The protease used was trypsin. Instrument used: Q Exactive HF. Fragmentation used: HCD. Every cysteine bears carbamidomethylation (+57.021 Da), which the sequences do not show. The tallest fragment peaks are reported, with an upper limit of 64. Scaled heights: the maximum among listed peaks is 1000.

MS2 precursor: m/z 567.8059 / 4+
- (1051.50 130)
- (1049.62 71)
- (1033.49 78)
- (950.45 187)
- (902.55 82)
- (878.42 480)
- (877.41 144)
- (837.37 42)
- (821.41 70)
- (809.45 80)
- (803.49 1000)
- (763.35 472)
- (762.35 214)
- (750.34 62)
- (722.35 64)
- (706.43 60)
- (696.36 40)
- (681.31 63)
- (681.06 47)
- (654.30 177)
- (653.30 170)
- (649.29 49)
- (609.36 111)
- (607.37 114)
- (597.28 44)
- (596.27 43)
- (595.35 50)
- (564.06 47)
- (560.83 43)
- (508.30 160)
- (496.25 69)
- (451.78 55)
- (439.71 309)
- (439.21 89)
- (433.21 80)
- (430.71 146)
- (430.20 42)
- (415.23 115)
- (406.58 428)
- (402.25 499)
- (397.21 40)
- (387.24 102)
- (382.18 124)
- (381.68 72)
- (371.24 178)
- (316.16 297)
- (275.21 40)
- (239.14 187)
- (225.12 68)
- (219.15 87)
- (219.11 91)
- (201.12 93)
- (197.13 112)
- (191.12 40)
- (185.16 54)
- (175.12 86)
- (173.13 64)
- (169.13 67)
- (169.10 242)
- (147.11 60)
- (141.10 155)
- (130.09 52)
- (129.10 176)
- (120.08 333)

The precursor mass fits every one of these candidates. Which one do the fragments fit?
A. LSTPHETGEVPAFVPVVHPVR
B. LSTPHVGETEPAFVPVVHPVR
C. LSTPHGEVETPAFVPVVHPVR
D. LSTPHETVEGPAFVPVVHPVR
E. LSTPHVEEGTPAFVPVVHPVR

C; LSTPHGEVETPAFVPVVHPVR. Per candidate, the matched b and y ions number 15 for A, 16 for B, 18 for C, 15 for D and 16 for E.

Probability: 99%
Interpreted peaks:
120.08: Imm-F
141.10: int(PA-28)
169.10: int(PA)
169.13: int(VP-28)
173.13: a2
175.12: y1
191.12: int(AF-28)
197.13: int(VP)
201.12: b2
219.11: int(AF)
316.16: int(PAF)
371.24: y3
402.25: y7^2+
406.58: y11^3+
415.23: int(PAFV)
451.78: y8^2+
508.30: y4
560.83: y10^2+
607.37: y5
609.36: y11^2+
649.29: int(PHGEVE)
706.43: y6
722.35: b7
803.49: y7
821.41: b8
902.55: y8
950.45: b9
1033.49: b10-18
1049.62: y9
1051.50: b10